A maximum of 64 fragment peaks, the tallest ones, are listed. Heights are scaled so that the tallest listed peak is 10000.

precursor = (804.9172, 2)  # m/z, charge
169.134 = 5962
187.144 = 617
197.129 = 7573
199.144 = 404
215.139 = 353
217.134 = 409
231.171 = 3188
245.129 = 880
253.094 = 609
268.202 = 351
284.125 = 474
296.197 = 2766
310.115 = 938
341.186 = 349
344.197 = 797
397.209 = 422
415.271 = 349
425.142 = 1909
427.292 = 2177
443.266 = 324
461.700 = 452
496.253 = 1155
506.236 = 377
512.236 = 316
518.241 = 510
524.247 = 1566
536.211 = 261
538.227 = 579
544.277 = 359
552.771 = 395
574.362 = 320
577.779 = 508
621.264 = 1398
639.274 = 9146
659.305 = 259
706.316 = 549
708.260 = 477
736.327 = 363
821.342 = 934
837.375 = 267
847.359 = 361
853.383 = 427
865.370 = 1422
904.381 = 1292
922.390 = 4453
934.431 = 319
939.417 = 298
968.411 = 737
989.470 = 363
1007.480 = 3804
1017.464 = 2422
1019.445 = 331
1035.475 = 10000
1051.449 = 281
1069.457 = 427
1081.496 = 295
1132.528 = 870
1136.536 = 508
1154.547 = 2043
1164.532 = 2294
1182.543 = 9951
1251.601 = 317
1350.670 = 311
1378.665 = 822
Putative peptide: TLDGHDPEGLFPVVL 99%
PTMs: none
Elemental formula: C74H113N17O23
Calculated monoisotopic mass: 1607.8195 Da
Mass error: +0.2 ppm
Explained intensity: 83%
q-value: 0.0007
Taxon: Caenorhabditis elegans
Measured neutral mass: 1607.820 Da
Ions assigned:
- b10, 1035.475
- b11, 1182.543
- b6, 639.274
- b2-H2O, 197.129
- b9, 922.390
- a10, 1007.480
- y2, 231.171
- int. PVV, 296.197
- b10-H2O, 1017.464
- b11-H2O, 1164.532
- y4, 427.292
- a11, 1154.547
- int. DGHD, 425.142
- b5, 524.247
- b8, 865.370
- b6-H2O, 621.264
- b9-H2O, 904.381
- a5, 496.253
- int. DGH, 310.115
- int. FP, 245.129
- b13, 1378.665
- int. FPV, 344.197
- a2, 187.144
- int. HD, 253.094
- b10²⁺, 518.241
- int. PEG, 284.125
- b9²⁺, 461.700
- int. PEGL, 397.209
- int. FP-CO, 217.134
- int. VV, 199.144
- b5-H2O, 506.236
- b7, 736.327
- b8-H2O, 847.359
- int. PEGLF, 544.277
- b2, 215.139
- int. FPVV, 443.266
- y5, 574.362
- a13, 1350.670
- a8, 837.375

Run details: Taxonomy: Caenorhabditis elegans. Sample details: strain: syp-4::ha(ie29); gfp::cosa-1(meIs8); genotype: HA-tagged SYP-4, GFP-tagged COSA-1; material: meiotic nuclei from germline; time: young adult (48 hours after L1); medium: peptone-enriched nematode growth medium with E. coli OP50; treatment: bait: anti-HA antibody (SYP-4::HA); extract: anti-HA immunoprecipitation, in-gel digestion. Peptides were generated by digestion with chymotrypsin.